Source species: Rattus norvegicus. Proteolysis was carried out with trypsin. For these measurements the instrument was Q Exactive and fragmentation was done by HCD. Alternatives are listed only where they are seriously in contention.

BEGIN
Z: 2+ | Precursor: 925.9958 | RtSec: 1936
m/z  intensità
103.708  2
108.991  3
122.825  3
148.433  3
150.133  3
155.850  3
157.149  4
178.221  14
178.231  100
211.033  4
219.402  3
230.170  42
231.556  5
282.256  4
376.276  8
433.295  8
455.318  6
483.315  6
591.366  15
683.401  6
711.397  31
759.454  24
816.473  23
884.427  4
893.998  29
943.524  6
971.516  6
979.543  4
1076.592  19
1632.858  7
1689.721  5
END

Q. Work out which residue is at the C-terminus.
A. Lysine [K].

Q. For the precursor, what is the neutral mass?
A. 1849.977 Da. Working: subtract the proton mass 1.00728 from the m/z, then multiply by 2.

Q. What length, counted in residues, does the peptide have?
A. A total of 15 residues.

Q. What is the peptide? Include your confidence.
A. (+229.16)-M(+15.99)GLGGNPYGPAGTGK(+229.16)
Confidence: high, 99%

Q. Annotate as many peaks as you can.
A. 376.28 y1 +K(+229.16), 433.30 y2 +G, 591.37 y4 +GT, 759.45 y6 +PA, 816.47 y7 +G, 979.54 y8 +Y, 1076.59 y9 +P, 483.32 b3-CH4SO, 711.40 b6-CH4SO, 971.52 b8-CH4SO, 894.00 precursor-CH4SO²⁺, 230.17 whole tag

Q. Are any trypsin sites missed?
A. None present.

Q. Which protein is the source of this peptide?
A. Cytoplasmic dynein 2 heavy chain 1 (Dync2h1, Q9JJ79), residues 1681 to 1695 (shared; other genes: 1).